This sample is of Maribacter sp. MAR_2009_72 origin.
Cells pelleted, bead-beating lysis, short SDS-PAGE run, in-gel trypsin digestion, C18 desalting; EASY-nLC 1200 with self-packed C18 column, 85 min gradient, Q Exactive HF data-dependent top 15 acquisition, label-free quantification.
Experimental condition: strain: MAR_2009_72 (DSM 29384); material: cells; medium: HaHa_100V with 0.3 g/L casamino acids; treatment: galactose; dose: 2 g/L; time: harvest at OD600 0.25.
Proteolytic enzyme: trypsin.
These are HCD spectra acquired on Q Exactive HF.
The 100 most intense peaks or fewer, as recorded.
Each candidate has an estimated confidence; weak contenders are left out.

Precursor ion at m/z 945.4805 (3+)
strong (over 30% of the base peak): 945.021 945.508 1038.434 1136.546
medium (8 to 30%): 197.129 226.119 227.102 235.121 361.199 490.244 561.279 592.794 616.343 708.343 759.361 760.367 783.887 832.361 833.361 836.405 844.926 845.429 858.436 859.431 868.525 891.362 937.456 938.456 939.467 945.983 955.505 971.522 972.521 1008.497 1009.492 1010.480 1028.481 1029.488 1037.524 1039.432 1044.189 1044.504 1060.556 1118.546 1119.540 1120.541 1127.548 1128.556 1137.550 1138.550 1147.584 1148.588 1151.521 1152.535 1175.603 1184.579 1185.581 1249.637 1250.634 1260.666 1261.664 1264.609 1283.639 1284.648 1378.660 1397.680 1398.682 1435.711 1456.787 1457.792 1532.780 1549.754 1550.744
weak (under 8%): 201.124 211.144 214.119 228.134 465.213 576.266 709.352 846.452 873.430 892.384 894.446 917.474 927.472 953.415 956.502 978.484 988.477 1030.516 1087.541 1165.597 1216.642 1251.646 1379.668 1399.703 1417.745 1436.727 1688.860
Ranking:
- M[Oxidation]NHYETVFILNPVLSDVQIEETVK (confidence 90%)
Modifications: oxidation on M1
Theoretical neutral mass: 2833.4208 Da
Mass error: -0.4 ppm
Backbone bonds with an ion: 9 of 23
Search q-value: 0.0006
Neutral mass: 2833.420 Da
Interpreted peaks:
  846.452 y7
  1060.556 y9 +DV
  1147.584 y10 +S
  1260.666 y11 +L
  1456.787 y13 +PV
  972.521 y17 2+
  891.362 b7
  1038.434 b8 +F
  1151.521 b9 +I
  576.266 b9 2+
  1264.609 b10 +L
  1378.660 b11 +N
  939.467 prec-H2O 3+
  1039.432 b8 M+1
  1148.588 y10 M+1
  1261.664 y11 M+1
  1379.668 b11 M+1
  1457.792 y13 M+1